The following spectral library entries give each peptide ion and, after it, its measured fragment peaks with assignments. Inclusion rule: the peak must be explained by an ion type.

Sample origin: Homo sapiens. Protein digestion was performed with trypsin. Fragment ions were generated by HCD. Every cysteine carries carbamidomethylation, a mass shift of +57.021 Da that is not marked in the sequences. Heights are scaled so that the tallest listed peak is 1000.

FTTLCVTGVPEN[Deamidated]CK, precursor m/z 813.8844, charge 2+
102.056(62) [E immonium]
120.082(285) [F immonium]
129.103(159) [y1-H2O]
130.087(66) [y1-NH3]
133.044(139) [C(cam) immonium]
147.113(133) [y1]
221.129(85) [a2]
231.115(129) [b2-H2O]
249.124(99) [b2]
332.162(355) [b3-H2O]
383.195(84) [internal GVPE]
422.174(123) [y3]
445.247(65) [b4-H2O]
631.245(116) [y5-NH3]
648.269(1000) [y5]
747.339(66) [y6]
804.356(158) [y7]
905.409(310) [y8]
1004.481(94) [y9]
1164.501(110) [y10]
Probability: 99%